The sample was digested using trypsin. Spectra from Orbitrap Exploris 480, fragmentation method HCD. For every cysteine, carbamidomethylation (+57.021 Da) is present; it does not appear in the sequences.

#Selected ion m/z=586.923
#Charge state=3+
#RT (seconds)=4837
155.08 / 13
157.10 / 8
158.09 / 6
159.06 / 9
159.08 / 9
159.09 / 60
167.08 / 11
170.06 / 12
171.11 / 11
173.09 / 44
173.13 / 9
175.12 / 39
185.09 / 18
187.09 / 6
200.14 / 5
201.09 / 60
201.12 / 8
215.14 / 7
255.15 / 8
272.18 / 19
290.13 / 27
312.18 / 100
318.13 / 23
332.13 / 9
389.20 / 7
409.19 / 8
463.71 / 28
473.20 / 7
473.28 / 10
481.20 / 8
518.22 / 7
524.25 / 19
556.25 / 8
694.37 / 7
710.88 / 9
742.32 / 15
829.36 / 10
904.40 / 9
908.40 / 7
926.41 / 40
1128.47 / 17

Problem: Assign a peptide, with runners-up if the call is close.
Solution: AEMWISDPSWEN[+0.9840]HR
Probability: 0.98

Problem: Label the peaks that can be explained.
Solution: 157.10 (internal-PS-CO), 158.09 (y1-NH3), 159.09 (immonium W), 167.08 (internal-PS-H2O), 173.09 (a2), 173.13 (internal-IS-CO), 175.12 (y1), 185.09 (internal-PS), 201.09 (b2), 201.12 (internal-IS), 290.13 (internal-MW-CO), 312.18 (y2), 318.13 (internal-MW), 332.13 (b3), 409.19 (y3-H2O), 463.71 (y7²⁺), 556.25 (y4), 742.32 (y5), 829.36 (y6), 908.40 (y7-H2O), 926.41 (y7), 1128.47 (y9)

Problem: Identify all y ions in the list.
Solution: y1, y2, y4, y5, y6, y7 and y9.

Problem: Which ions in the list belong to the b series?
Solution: b2 and b3.

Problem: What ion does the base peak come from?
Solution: Ion y2 is the peak at m/z 312.18: the last 2 residues (HR), charge 1+.

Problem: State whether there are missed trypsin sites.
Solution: No, none.